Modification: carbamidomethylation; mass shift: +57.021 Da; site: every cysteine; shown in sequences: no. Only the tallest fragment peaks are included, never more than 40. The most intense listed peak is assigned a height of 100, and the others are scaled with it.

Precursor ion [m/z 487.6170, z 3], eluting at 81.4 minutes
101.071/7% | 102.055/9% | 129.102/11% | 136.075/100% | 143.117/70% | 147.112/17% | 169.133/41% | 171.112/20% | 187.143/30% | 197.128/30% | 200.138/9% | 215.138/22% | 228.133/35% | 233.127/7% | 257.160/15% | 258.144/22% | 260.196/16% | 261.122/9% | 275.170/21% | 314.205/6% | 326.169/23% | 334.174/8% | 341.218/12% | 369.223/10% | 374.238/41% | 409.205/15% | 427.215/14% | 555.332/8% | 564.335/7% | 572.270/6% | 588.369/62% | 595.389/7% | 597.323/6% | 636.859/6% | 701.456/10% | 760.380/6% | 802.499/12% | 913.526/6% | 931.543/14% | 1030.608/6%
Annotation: 147.112 -> y1; 275.170 -> y2; 374.238 -> y3; 588.369 -> y5; 701.456 -> y6; 802.499 -> y7; 931.543 -> y8; 1030.608 -> y9; 564.335 -> y10++; 171.112 -> b2; 334.174 -> b3; 760.380 -> b7; 129.102 -> y1-H2O; 257.160 -> y2-H2O; 258.144 -> y2-NH3; 913.526 -> y8-H2O; 555.332 -> y10-H2O++; 636.859 -> y11-H2O++; 143.117 -> a2; 169.133 -> int. PV-CO; 187.143 -> int. TI-CO; 197.128 -> int. PV; 200.138 -> int. VQ-CO; 215.138 -> int. TI; 228.133 -> int. VQ; 233.127 -> int. YP-CO; 261.122 -> int. YP; 314.205 -> int. TIV; 326.169 -> int. PVE; 341.218 -> int. IVQ; 427.215 -> int. PVET; 101.071 -> Imm-Q; 102.055 -> Imm-E; 136.075 -> Imm-Y
Candidate: GLYPVETITIVQK (99%)
Error: +0.4 ppm; Intensity explained: 92%; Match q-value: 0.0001; Neutral mass: 1459.829 Da

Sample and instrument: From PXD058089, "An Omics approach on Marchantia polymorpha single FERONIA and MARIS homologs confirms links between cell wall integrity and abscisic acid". Origin (species): Marchantia polymorpha. Digestion was done with trypsin. Peptides were fragmented with HCD and the spectra were recorded on Q Exactive Plus.